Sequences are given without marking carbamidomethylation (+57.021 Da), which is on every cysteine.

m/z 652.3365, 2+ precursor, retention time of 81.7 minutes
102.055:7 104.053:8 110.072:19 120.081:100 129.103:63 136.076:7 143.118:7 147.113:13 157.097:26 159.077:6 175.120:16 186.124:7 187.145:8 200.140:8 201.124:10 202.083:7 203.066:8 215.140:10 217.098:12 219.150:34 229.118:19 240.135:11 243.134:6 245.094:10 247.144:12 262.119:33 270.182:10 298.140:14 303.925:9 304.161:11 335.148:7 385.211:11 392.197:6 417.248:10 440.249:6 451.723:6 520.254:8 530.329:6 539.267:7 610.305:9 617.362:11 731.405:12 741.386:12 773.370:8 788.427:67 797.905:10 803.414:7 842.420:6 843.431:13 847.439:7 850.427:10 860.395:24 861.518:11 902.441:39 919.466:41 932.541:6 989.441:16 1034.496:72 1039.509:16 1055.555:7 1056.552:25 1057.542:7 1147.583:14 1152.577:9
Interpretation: GVIDMGNSLIER 0.99
PTMs: none; Molecular formula: C54H94N16O19S; Calculated mass: 1302.6602 Da; Mass error: -1.3 ppm; Explained intensity: 47%; Cleavages seen: 10 of 11; Measured neutral mass: 1302.658 Da
Labelled peaks: [(1034.496, "y9"), (788.427, "y7"), (129.103, "a2"), (919.466, "y8"), (902.441, "y8-NH3"), (157.097, "b2"), (229.118, "int. ID"), (175.120, "y1"), (1147.583, "y10"), (731.405, "y6"), (617.362, "y5"), (304.161, "y2"), (385.211, "b4"), (270.182, "b3"), (417.248, "y3"), (215.140, "int. IE-CO"), (201.124, "int. SL"), (104.053, "Imm-M"), (102.055, "Imm-E"), (202.083, "int. NS"), (243.134, "int. IE"), (451.723, "y8-NH3(2+)"), (530.329, "y4")]

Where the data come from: The sample under study is from Mus musculus. Sample conditions: genotype: wild type; health: healthy. The proteins had been digested by trypsin. The instrument in this experiment was Q Exactive HF-X; ions were fragmented by HCD.